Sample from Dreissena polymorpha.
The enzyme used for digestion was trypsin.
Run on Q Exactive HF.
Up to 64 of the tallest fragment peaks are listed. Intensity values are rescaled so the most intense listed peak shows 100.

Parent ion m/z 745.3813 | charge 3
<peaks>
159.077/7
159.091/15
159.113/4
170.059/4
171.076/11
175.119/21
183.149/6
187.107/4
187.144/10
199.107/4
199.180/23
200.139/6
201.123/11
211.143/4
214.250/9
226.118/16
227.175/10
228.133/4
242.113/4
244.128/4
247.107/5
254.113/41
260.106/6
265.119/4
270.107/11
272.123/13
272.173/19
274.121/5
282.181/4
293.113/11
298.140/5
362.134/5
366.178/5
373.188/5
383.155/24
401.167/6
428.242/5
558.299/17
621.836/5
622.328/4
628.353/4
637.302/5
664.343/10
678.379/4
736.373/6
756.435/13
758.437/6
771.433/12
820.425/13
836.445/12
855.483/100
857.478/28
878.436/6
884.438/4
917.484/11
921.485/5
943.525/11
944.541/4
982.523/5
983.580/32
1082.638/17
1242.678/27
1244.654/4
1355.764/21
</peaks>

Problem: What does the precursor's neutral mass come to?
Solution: Using (m/z − 1.00728) × 3, the mass is 2233.122 Da.

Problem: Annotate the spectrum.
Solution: {"175.119": "y1 +R", "758.437": "y6", "855.483": "y7 +P", "428.242": "y7^2", "983.580": "y8 +K", "1082.638": "y9 +V", "1242.678": "y10 +C[Carbamidomethyl]", "621.836": "y10^2", "1355.764": "y11 +L", "678.379": "y11^2", "771.433": "y13^2 +SV", "917.484": "y15^2 +YE", "171.076": "b2 +[Acetyl]-AG", "272.123": "b3 +T", "401.167": "b4 +E", "254.113": "b3-18", "383.155": "b4-18", "244.128": "a3", "159.077": "int GT", "159.113": "int SV-28", "187.107": "int SV", "199.107": "int PT", "201.123": "int TV", "260.106": "int C[Carbamidomethyl]V", "265.119": "int EY-28", "274.121": "int LC[Carbamidomethyl]", "293.113": "int EY", "373.188": "int VLC[Carbamidomethyl]"}

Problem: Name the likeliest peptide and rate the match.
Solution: [Acetyl]-AGTEYESVLC[Carbamidomethyl]VKPTVHVFR
Match probability: 0.99

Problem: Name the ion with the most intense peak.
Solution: m/z 855.483 = y7; the last 7 residues (PTVHVFR), charge 1+.